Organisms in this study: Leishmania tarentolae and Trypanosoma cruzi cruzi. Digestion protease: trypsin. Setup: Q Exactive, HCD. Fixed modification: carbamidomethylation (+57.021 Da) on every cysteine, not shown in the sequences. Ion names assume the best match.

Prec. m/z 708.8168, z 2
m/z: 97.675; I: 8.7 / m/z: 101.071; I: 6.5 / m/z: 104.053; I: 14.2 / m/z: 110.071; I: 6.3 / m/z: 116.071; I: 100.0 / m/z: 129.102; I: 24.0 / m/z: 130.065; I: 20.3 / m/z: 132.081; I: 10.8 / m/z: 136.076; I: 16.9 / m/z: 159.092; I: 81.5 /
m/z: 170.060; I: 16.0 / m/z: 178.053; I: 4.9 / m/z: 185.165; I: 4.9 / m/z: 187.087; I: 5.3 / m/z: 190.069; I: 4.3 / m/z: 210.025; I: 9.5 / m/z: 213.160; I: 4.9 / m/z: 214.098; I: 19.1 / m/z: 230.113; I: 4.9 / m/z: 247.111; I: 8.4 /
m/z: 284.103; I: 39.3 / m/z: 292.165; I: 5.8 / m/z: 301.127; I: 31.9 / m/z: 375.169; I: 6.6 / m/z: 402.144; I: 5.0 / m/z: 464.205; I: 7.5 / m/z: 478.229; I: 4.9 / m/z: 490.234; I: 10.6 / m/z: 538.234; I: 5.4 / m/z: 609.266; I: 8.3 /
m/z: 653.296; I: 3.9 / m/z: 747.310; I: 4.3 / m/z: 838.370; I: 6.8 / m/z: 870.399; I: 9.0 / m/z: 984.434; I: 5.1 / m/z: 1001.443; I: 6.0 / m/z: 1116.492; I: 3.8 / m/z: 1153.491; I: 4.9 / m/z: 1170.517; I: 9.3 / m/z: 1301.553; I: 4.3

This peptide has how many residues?
A total of 11 residues.

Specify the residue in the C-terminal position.
Proline, P.

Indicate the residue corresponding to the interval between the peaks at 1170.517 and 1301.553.
The residue matching the gap of 131.036 is methionine (M), residue mass 131.040.

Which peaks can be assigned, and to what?
116.071 → y1
247.111 → y2
490.234 → y4
653.296 → y5
1116.492 → y9
301.127 → b2
1170.517 → b9
1301.553 → b10
284.103 → b2-NH3
747.310 → b6-NH3
1153.491 → b9-NH3
230.113 → TQ internal
292.165 → YK internal
375.169 → KDM internal
478.229 → AYKD internal
538.234 → YKDM internal
101.071 → imm. Q
104.053 → imm. M
136.076 → imm. Y
159.092 → imm. W

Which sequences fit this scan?
WNYTQAYKDMP
Posterior probability: 99%

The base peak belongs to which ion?
For m/z 116.071, the assignment is y1: the last residue (P), charge 1+.

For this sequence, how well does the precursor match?
The calculated m/z comes out at 708.8163, for an error of +0.7 ppm.

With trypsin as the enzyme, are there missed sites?
1, after K8.